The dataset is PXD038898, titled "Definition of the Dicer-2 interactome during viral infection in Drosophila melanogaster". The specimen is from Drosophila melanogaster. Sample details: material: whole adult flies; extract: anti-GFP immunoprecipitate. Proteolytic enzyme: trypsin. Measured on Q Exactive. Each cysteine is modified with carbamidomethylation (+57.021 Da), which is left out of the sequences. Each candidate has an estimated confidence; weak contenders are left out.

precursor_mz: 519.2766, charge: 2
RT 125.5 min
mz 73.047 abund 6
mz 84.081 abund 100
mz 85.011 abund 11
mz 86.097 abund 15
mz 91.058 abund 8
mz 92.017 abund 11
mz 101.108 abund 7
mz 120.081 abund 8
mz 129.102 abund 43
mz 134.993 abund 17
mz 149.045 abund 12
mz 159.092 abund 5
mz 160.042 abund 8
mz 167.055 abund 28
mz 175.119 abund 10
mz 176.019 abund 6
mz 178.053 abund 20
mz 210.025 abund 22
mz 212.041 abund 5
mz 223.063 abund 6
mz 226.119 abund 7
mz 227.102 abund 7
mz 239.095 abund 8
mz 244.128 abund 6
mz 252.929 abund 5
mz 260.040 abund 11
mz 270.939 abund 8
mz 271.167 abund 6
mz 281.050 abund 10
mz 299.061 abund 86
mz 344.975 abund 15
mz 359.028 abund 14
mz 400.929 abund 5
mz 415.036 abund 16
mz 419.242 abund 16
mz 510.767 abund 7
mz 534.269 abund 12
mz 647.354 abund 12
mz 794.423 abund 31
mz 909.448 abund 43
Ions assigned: {"175.12": "y1", "419.24": "y3", "534.27": "y4", "647.35": "y5", "794.42": "y6", "909.45": "y7", "244.13": "b2", "226.12": "b2-H2O", "227.10": "b2-NH3", "101.11": "a1", "510.77": "precursor-NH3++", "84.08": "imm(K-NH3)", "86.10": "imm(L/I)", "120.08": "imm(F)"}
Matches: {"KDFLDMLR": 0.99}
Modified residues: none
Monoisotopic mass: 1036.5376 Da
Intensity explained: 42%
Cleavages seen: 6 of 7